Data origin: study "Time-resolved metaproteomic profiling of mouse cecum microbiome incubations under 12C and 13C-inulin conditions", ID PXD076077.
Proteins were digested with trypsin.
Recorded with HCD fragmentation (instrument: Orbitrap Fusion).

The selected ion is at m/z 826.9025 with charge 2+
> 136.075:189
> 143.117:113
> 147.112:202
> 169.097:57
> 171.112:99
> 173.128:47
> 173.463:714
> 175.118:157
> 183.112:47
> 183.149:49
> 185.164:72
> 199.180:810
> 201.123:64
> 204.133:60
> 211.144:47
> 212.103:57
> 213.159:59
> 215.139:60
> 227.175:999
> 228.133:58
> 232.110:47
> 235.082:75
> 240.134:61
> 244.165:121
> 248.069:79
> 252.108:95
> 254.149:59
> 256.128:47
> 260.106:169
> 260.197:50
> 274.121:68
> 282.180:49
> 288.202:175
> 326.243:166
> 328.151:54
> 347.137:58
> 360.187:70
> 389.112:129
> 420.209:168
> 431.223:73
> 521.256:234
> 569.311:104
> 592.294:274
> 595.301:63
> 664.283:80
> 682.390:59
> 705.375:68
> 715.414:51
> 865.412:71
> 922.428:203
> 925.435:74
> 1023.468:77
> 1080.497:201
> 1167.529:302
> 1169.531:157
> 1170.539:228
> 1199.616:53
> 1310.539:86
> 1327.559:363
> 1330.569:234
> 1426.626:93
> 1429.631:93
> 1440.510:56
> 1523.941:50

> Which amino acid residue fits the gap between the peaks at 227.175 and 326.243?
Delta = 99.068; match: valine (V) (residue mass 99.068).

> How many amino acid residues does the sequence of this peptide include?
Its length is 16 residues.

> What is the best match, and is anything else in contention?
ILVC(+57.02)SGTGC(+57.02)IATGSEK
Confidence in the match: firm, 99%
Also possible: none

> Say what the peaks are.
147.112 y1
185.164 int. LV-CO
199.180 a2
213.159 int. LV
227.175 b2
232.110 int. VC(+57.02)-CO
248.069 int. C(+57.02)S
260.106 int. VC(+57.02)
274.121 int. C(+57.02)I
326.243 b3
347.137 int. VC(+57.02)S
420.209 y4
521.256 y5
592.294 y6
664.283 y13^2
705.375 y7
865.412 y8
922.428 y9
1023.468 y10
1080.497 y11
1167.529 y12
1310.539 y13-NH3
1327.559 y13
1426.626 y14

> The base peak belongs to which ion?
The signal at m/z 227.175 is annotated b2: the first 2 residues (IL), charge 1+.

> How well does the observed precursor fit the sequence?
We calculate m/z 826.9027, so the error is -0.3 ppm.

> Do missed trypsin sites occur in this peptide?
The peptide contains none.